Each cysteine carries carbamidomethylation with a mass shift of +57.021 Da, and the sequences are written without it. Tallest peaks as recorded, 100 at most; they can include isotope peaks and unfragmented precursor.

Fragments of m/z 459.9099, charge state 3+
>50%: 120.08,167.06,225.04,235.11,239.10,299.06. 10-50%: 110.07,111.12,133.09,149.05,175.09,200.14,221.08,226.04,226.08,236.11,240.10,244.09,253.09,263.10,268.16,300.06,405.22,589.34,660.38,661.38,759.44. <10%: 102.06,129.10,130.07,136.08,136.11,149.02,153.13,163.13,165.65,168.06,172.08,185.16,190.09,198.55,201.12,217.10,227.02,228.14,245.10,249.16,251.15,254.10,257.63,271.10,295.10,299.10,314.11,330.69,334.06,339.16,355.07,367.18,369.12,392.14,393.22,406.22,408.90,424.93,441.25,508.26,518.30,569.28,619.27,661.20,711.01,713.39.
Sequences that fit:
1. DFENLVAAIHDK[Label:13C(6)] - 0.99
Chemical formula: C55[13C]6H94N16O20
Theoretical neutral mass: 1376.7032 Da
Precursor error: +3.4 ppm
Matched intensity: 34%
Cleavages seen: 9 of 11
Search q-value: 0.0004
Species: Mus musculus
Neutral mass: 1376.708 Da
Order taken from the database: D1-F2, N4-L5
Identified fragments:
a2+: 235.11
imm(F): 120.08
y6+: 660.38
y3+: 405.22
imm(H): 110.07
b2+: 263.10
y7+: 759.44
y5+: 589.34
y2+: 268.16
a2+ iso1: 236.11
internal AAIH: 393.22
y4+: 518.30
y6++: 330.69
imm(E): 102.06
b3+: 392.14
b5+: 619.27
y1-NH3+: 136.11
y3+ iso1: 406.22
y1+: 153.13

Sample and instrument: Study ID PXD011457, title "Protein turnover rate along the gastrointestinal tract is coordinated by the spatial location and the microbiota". The analysed material came from Mus musculus. Proteins were digested with trypsin. Fragmentation | HCD.